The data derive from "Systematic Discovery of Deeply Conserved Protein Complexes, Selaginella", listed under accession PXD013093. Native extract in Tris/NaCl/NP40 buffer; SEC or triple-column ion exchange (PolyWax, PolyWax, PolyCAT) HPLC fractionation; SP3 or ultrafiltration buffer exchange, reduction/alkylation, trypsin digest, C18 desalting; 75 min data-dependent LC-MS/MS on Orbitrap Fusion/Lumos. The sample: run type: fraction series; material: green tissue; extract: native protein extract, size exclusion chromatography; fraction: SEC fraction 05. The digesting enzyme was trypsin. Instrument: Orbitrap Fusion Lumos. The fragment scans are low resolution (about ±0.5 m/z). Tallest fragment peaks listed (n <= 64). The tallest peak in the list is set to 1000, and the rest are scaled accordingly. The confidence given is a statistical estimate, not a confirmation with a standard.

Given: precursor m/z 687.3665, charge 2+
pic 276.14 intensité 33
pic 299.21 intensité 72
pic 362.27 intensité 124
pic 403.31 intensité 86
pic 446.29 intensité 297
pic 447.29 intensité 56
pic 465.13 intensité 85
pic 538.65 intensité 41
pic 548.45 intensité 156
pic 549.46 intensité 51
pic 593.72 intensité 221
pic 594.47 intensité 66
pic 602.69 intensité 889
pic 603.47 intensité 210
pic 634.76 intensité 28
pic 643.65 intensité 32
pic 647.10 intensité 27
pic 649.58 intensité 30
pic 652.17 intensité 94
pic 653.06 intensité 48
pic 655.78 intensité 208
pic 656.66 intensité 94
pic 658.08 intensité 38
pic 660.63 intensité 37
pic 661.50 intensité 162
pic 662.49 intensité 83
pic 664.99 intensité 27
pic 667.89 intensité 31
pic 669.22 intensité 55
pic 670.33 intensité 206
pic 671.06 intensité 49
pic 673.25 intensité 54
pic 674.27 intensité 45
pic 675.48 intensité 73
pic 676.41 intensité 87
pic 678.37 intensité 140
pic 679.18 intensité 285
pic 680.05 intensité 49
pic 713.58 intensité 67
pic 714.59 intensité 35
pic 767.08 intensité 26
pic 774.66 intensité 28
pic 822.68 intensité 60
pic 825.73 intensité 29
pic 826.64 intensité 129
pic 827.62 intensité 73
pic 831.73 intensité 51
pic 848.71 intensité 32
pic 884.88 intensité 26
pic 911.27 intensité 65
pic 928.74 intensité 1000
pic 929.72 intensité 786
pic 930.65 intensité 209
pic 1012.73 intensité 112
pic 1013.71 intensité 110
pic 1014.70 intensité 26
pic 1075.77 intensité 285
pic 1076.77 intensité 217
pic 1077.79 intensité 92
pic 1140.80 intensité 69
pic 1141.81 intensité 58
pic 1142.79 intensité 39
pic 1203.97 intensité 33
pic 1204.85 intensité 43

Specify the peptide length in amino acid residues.
Residues: 13.

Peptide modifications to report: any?
Yes, it has oxidation on M4.

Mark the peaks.
362.27 → y4
548.45 → y5 +W
661.50 → y6 +L
774.66 → y7 +L
831.73 → y8 +G
928.74 → y9 +P
465.13 → y9++
1075.77 → y10 +M[Oxidation]
602.69 → y11++ +Q
652.17 → y12++ +V
299.21 → b3 +AVQ
446.29 → b4 +M[Oxidation]
713.58 → b7 +PGL
826.64 → b8 +L
1012.73 → b9 +W
1140.80 → b11 +GA
678.37 → precursor-H2O++
447.29 → b4 isotope
549.46 → y5 isotope
662.49 → y6 isotope
714.59 → b7 isotope
827.62 → b8 isotope
1076.77 → y10 isotope
1141.81 → b11 isotope

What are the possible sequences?
AVQM[Oxidation]PGLLWGASK
ID confidence: very high

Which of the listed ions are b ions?
b3, b4, b7, b8, b9 and b11.